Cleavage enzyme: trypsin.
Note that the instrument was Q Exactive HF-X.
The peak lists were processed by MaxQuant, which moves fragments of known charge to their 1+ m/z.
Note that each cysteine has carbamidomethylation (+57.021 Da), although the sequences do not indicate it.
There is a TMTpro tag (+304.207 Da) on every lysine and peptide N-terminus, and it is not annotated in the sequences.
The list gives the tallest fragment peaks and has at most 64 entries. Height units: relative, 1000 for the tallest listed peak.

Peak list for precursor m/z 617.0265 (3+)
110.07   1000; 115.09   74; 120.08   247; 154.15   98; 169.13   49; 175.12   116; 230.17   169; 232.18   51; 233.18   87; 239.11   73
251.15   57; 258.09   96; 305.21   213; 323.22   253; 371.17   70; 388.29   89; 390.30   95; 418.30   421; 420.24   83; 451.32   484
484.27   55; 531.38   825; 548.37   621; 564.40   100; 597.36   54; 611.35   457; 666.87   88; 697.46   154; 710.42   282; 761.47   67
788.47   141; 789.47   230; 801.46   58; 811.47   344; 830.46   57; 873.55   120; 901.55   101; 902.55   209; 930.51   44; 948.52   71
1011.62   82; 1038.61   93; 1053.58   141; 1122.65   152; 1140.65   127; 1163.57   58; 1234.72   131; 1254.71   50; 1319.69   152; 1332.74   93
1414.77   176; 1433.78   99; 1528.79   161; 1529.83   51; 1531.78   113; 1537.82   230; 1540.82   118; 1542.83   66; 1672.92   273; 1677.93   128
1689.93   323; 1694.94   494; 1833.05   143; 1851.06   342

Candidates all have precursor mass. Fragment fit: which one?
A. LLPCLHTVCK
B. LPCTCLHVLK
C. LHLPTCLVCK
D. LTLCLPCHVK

A.

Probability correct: 0.99
Peaks accounted for: y1 451.32; y2 611.35; y3 710.42; y4 811.47; y5 948.52; b1 418.30; b2 531.38; b4 788.47; b5 901.55; b6 1038.61; y5-H2O 930.51; a1 390.30; a5 873.55; int. LPC 371.17; immonium H 110.07; intact tag 305.21